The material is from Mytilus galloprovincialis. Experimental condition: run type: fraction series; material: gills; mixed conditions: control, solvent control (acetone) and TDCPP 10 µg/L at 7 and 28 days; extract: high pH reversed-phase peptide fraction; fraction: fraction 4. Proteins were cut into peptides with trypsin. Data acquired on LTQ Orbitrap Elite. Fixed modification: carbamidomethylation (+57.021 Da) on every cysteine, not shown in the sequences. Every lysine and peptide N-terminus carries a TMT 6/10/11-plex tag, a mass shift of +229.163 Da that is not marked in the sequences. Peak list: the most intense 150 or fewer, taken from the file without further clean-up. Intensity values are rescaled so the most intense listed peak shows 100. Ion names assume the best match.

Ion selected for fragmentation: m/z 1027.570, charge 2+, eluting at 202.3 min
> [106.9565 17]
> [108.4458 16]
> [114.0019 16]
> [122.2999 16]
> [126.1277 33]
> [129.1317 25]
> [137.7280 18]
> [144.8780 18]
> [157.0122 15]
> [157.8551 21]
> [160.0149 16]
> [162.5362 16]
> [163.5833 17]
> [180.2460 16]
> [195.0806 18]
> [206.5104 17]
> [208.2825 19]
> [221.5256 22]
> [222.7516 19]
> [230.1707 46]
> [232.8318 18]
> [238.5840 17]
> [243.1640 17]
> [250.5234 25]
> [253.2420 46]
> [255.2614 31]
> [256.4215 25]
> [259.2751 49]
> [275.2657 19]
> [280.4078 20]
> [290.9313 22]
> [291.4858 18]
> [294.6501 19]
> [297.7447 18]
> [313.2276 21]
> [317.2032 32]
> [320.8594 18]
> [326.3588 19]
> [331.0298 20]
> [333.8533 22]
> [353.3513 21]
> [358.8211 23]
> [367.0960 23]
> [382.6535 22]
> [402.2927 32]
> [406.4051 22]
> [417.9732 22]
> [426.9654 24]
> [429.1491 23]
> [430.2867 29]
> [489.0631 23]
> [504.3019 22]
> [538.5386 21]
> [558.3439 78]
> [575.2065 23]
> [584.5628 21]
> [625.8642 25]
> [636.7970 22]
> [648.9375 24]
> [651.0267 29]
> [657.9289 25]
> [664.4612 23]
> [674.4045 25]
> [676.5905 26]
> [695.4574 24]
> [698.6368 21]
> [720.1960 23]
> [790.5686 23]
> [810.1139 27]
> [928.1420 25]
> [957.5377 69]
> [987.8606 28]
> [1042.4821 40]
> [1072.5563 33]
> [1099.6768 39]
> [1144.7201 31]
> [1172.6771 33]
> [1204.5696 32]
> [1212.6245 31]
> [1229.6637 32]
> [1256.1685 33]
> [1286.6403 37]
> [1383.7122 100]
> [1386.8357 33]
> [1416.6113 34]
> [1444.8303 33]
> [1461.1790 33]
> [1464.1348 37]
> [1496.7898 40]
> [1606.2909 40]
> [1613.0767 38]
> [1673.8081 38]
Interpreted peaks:
| m/z | ion |
|---|---|
| 957.5377 | y8 |
| 1072.5563 | y9 +D |
| 1286.6403 | y11 +VD |
| 1383.7122 | y12 +P |
| 1496.7898 | y13 +L |
| 317.2032 | b1 +S |
| 430.2867 | b2 +L |
| 558.3439 | b3 +Q |
| 1212.6245 | b9 |
| 402.2927 | a2 |
| 230.1707 | whole tag |
| 126.1277 | reporter ion |
| 129.1317 | reporter ion |
Match: SLQLPVDDDVINELVR
Confidence: 0.99
Calculated mass: 2053.1258 Da
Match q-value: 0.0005
Residues the ladder does not order: V6-D7, V10-R16